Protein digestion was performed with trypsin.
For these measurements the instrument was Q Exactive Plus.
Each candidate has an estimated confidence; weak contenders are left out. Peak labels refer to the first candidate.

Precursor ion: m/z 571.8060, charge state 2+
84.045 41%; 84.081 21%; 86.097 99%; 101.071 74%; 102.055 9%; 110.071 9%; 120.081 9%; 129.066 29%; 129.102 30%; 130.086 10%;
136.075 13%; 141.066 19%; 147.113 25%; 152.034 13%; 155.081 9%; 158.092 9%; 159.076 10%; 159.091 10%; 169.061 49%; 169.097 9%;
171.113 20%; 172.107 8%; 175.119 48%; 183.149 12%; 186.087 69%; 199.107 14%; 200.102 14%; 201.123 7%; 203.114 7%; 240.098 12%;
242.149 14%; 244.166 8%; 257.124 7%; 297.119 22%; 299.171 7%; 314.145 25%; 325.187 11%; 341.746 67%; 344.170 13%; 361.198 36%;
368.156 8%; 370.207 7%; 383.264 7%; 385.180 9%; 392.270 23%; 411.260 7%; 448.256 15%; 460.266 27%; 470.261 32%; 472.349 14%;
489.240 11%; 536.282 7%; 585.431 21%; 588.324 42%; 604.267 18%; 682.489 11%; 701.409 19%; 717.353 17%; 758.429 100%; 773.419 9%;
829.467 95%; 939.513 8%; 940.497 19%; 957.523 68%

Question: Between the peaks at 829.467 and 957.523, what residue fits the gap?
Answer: Subtraction gives 128.056, which matches the residue mass of glutamine (Q) (128.059).

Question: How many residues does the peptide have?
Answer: 10 residues.

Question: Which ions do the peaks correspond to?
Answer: y1 175.12, y2 361.20, y3 460.27, y4 588.32, y5 701.41, y6 758.43, y7 829.47, y8 957.52, b2 186.09, b3 314.15, b4 385.18, y2-NH3 344.17, y8-NH3 940.50, b2-NH3 169.06, b3-NH3 297.12, b4-NH3 368.16, a2 158.09, int(AG) 129.07, int(GL) 171.11, int(QA-CO) 172.11, int(QA) 200.10, int(LQ) 242.15, int(QQ) 257.12, int(GLQ) 299.17, int(QAGL) 370.21, Imm-Q-NH3 84.05, Imm-L/I 86.10, Imm-Q 101.07, Imm-W 159.09

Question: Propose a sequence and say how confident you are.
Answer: GQQAGLQVWR
Estimated confidence: 99%

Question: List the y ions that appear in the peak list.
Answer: y1, y2, y3, y4, y5, y6, y7 and y8.

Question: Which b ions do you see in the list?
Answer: b2, b3 and b4.